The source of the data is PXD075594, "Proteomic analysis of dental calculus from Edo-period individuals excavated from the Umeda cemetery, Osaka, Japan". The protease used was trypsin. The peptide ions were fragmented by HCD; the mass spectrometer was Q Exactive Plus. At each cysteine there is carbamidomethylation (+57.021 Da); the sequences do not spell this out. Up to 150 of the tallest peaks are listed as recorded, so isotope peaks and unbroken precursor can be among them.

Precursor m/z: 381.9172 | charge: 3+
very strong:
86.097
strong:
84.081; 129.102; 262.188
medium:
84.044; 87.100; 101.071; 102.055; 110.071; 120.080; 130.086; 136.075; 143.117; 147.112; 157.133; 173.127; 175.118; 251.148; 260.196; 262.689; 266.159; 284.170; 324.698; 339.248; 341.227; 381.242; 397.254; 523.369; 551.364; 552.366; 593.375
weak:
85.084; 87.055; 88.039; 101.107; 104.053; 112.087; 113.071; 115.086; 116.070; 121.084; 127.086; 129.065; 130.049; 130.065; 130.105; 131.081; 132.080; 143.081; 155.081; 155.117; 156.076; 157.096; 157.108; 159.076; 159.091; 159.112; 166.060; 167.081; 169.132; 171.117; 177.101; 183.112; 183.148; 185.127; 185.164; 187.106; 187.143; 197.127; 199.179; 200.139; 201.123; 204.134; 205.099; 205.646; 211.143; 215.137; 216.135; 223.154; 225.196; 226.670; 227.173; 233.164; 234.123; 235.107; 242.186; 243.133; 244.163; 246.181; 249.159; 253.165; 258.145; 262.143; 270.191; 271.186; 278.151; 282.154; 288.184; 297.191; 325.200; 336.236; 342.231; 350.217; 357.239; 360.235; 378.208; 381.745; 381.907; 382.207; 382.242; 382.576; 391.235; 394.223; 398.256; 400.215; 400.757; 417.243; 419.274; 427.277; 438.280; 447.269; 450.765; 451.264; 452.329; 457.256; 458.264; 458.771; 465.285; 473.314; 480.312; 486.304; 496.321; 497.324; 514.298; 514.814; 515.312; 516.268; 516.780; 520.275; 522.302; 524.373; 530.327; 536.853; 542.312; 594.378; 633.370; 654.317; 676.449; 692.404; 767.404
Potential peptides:
  ALRPLPVLHK	99%
Formula: C54H94N16O11; Monoisotopic mass: 1142.7288 Da; Explained intensity: 55%; Cleavages seen: 9 of 9; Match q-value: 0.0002; Precursor neutral mass: 1142.730 Da; Order not shown by the fragments: none
Fragment matches: 84.081 immonium K-17, 85.084 immonium K-17+i, 86.097 immonium L/I, 87.100 immonium L/I+i, 101.107 immonium K, 110.071 immonium H, 112.087 immonium R-17, 129.102 y1-18, 130.086 y1-17, 147.112 y1, 157.133 a2, 169.132 internal PV-28, 171.117 b3^2, 183.148 internal PL-28, 185.127 b2, 197.127 internal PV, 211.143 internal PL, 223.154 internal LH-28, 251.148 internal LH, 266.159 y2-18, 270.191 internal LR, 284.170 y2, 297.191 y5^2, 341.227 b3, 342.231 b3+i, 350.217 internal VLH, 397.254 y3, 398.256 y3+i, 438.280 b4, 447.269 internal PVLH, 480.312 y8^2, 496.321 y4, 497.324 y4+i, 523.369 a5, 524.373 a5+i, 536.853 y9^2, 551.364 b5, 552.366 b5+i, 593.375 y5, 594.378 y5+i